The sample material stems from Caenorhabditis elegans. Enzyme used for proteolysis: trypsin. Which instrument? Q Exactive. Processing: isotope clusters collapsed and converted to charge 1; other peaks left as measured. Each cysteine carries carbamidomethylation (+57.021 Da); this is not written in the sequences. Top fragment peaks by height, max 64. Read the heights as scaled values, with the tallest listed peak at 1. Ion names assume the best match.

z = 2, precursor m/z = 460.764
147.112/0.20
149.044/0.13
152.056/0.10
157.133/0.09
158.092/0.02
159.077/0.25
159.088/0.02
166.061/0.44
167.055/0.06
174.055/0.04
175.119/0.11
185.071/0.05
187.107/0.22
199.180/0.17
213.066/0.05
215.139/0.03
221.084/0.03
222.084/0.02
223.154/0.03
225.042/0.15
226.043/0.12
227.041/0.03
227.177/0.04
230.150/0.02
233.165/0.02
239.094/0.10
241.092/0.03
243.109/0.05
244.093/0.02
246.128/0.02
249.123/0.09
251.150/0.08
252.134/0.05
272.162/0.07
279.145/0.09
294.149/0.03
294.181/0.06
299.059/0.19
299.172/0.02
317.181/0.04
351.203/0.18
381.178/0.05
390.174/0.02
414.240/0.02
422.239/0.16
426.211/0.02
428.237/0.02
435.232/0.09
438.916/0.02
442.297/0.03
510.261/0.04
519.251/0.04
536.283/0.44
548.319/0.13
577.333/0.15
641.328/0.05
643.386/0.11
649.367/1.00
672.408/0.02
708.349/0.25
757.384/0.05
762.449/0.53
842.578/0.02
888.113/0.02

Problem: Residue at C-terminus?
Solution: That is lysine (K).

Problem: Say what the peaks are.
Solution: 147.112: y1, 294.181: y2, 351.203: y3, 422.239: y4, 536.283: y5, 649.367: y6, 762.449: y7, 159.077: b2, 272.162: b3, 519.251: y5-NH3, 757.384: b8-NH3, 199.180: internal IL-CO, 227.177: internal IL, 243.109: internal NAG, 299.172: internal LNA, 390.174: internal NAGF

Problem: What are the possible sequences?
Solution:
1) SAILNAGFK, 99%

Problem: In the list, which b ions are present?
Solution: b2 and b3.

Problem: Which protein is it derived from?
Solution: tRNA (guanine(26)-N(2))-dimethyltransferase (trm-1, Q23270), residues 409 to 417.

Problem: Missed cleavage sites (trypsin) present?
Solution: There are none.

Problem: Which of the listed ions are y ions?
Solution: y1, y2, y3, y4, y5, y6 and y7.